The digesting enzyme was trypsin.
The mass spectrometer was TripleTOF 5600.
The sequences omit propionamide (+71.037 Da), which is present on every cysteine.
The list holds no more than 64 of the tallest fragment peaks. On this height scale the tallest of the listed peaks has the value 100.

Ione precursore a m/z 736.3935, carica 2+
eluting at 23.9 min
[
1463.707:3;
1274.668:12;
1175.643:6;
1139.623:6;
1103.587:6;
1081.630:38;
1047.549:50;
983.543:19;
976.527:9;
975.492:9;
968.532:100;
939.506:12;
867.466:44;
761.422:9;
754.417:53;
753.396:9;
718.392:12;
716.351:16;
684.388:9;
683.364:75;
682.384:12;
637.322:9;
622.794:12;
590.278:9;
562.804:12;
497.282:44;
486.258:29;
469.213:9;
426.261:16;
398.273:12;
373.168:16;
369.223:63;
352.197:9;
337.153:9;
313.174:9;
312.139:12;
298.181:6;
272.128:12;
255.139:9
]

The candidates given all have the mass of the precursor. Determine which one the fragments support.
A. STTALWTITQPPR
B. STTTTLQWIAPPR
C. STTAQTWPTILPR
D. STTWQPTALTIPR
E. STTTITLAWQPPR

Answer: E

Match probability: 90%
Peak identities: 272.128 -> b3-H2O; 352.197 -> y3-NH3; 369.223 -> y3; 373.168 -> b4-H2O; 486.258 -> b5-H2O; 497.282 -> y4; 683.364 -> y5; 718.392 -> b7; 968.532 -> y8; 1081.630 -> y9; 1103.587 -> b10